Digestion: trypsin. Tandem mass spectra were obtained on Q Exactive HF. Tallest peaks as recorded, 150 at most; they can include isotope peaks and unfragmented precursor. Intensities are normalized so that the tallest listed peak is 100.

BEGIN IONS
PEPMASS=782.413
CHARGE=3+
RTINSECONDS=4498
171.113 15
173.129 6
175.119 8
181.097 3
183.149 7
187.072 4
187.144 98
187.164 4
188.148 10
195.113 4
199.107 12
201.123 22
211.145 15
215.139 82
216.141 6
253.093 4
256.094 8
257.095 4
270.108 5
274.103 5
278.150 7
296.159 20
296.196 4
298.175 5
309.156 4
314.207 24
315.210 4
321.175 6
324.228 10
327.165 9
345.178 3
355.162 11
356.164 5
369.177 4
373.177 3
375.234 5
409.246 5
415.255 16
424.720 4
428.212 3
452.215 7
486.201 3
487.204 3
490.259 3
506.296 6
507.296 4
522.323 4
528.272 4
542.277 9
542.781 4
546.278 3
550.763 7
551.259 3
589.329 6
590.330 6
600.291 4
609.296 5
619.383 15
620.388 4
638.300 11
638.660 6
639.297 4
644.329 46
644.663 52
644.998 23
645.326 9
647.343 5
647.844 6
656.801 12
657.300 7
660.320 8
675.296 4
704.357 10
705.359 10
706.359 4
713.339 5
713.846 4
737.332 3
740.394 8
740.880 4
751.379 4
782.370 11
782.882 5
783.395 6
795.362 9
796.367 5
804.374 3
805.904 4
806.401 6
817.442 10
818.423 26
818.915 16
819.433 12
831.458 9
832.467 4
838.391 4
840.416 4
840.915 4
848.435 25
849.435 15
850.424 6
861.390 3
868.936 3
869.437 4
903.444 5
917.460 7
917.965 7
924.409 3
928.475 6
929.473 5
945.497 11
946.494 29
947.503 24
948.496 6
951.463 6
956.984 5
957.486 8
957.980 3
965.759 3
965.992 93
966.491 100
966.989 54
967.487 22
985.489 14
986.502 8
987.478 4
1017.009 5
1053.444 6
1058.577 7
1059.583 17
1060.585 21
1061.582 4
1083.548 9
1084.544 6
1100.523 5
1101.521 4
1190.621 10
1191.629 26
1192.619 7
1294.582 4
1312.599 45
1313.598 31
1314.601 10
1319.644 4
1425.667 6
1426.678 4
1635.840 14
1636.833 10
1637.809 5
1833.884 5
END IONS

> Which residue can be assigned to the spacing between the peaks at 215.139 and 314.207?
The distance between the peaks is 99.068, which fits the residue mass of valine (V), 99.068.

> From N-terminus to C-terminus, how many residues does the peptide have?
It contains 21 residues.

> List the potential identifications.
TIVTPPTPIIPDDHPLWMSSK (99%)

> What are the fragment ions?
171.113 is int. TP-CO | 173.129 is int. VT-CO | 181.097 is int. TP-H2O | 183.149 is int. PI-CO | 187.144 is a2 | 188.148 is a2 isotope | 195.113 is int. PP | 199.107 is int. TP | 201.123 is int. VT | 211.145 is int. PI | 215.139 is b2 | 216.141 is b2 isotope | 253.093 is int. DH | 278.150 is int. TPP-H2O | 296.159 is int. TPP | 296.196 is b3-H2O | 298.175 is int. VTP | 314.207 is b3 | 315.210 is b3 isotope | 321.175 is y3 | 324.228 is int. PII | 409.246 is int. PTPI | 415.255 is b4 | 424.720 is y7²⁺ | 452.215 is y4 | 506.296 is int. PPTPI | 507.296 is int. PPTPI isotope | 550.763 is y9²⁺ | 619.383 is int. PPTPII | 620.388 is int. PPTPII isotope | 638.300 is y5 | 639.297 is y5 isotope | 656.801 is y11²⁺ | 657.300 is y11²⁺ isotope | 713.339 is y12²⁺ | 713.846 is y12²⁺ isotope | 740.394 is b14-H2O²⁺ | 751.379 is y6 | 818.423 is y14²⁺ | 848.435 is y7 | 849.435 is y7 isotope | 868.936 is y15²⁺ | 869.437 is y15²⁺ isotope | 917.460 is y16²⁺ | 917.965 is y16²⁺ isotope | 956.984 is y17-H2O²⁺ | 957.486 is y17-NH3²⁺ | 957.980 is y17-NH3²⁺ isotope | 965.992 is y17²⁺ | 966.491 is y17²⁺ isotope | 966.989 is y17²⁺ 2nd isotope | 967.487 is y17²⁺ 3rd isotope | 985.489 is y8 | 1100.523 is y9 | 1101.521 is y9 isotope | 1294.582 is y11-H2O | 1312.599 is y11 | 1313.598 is y11 isotope | 1314.601 is y11 2nd isotope | 1425.667 is y12 | 1426.678 is y12 isotope | 1635.840 is y14 | 1636.833 is y14 isotope

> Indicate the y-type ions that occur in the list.
y3, y4, y5, y6, y7, y8, y9, y11, y12, y14, y15, y16 and y17.

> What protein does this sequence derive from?
Glycine amidinotransferase, mitochondrial (GATM, Q2HJ74), residues 336 to 356 (shared; other genes: 1).

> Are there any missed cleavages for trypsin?
None were missed.

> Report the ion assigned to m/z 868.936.
For m/z 868.936, the assignment is y15²⁺: the last 15 residues (TPIIPDDHPLWMSSK), charge 2+.